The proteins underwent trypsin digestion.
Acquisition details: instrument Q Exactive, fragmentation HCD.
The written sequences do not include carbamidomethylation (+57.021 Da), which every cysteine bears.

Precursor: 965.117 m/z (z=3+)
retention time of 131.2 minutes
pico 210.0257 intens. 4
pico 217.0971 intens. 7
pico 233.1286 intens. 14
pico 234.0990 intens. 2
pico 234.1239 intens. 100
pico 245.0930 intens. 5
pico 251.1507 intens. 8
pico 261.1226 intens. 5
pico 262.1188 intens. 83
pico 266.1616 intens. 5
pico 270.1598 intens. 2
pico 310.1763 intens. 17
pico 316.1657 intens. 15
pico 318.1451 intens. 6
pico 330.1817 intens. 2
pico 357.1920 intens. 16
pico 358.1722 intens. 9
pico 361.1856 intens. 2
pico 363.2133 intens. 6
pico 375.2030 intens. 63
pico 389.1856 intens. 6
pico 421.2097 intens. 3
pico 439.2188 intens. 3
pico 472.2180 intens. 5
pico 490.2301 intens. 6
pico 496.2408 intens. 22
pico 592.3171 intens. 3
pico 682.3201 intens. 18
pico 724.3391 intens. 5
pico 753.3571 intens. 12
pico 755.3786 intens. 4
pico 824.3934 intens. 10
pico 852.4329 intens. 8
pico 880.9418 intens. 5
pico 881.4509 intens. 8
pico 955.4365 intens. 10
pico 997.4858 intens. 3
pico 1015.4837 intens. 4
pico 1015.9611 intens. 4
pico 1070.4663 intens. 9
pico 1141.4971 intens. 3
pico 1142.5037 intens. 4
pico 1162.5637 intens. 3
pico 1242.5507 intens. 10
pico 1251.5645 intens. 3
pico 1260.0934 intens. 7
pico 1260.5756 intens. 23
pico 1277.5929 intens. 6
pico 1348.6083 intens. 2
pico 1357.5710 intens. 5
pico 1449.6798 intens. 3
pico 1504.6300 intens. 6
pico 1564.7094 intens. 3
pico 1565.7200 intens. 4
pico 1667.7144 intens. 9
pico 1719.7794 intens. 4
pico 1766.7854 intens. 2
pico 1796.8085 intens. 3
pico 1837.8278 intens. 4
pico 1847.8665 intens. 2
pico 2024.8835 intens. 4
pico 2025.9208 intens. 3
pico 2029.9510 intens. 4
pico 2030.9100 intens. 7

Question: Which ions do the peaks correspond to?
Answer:
a2	234.1239
b2	262.1188
b3	375.2030
y4	496.2408
y5	682.3201
y2	310.1763
b3-H2O	357.1920
internal-PY-CO	233.1286
y6	753.3571
y7	824.3934
y11	1242.5507
y8	955.4365
b3-NH3	358.1722
y9	1070.4663
y14	1667.7144
internal-PYGAT	490.2301
internal-PYG	318.1451
internal-PYGA	389.1856
y13	1504.6300
internal-PHK	363.2133
y12	1357.5710
internal-PY	261.1226
internal-HK	266.1616
b2-NH3	245.0930
y10 isotope	1142.5037
y10	1141.4971
y3	439.2188
y22-NH3 2+	1251.5645
y3-H2O	421.2097

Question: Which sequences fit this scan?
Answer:
1. NFLPYGATPHKYFDTADMAAWGEYK [confident, 99%]

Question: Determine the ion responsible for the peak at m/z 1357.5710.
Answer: mz=1357.5710; ion=y12; description=the last 12 residues (DTADMAAWGEYK), charge 1+

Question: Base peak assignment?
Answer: The signal at m/z 234.1239 is annotated a2: the first 2 residues (NF), charge 1+, minus CO.

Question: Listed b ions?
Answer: b2 and b3.